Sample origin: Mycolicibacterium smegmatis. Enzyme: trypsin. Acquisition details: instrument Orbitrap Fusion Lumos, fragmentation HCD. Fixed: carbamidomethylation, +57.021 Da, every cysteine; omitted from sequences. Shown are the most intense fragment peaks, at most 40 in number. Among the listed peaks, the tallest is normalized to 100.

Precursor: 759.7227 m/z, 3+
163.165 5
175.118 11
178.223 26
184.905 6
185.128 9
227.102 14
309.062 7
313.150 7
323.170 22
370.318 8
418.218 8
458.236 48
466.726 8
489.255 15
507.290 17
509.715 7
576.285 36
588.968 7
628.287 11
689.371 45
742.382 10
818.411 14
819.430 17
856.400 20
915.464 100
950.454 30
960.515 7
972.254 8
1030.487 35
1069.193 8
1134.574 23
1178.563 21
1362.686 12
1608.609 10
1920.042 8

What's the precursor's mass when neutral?
The expression (m/z − 1.00728) × 3 evaluates to 2276.146 Da.

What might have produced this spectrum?
LAPGPAPSQLSDIDPEISGAWR - 99%

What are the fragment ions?
y1 175.118, b2 185.128, int PE 227.102, int PSQ 313.150, int APGP 323.170, y8^2+ 458.236, y4 489.255, b6 507.290, y5 576.285, int PSQLSD 628.287, y6 689.371, y7 818.411, b9 819.430, y8 915.464, y9 1030.487, b12 1134.574, b14 1362.686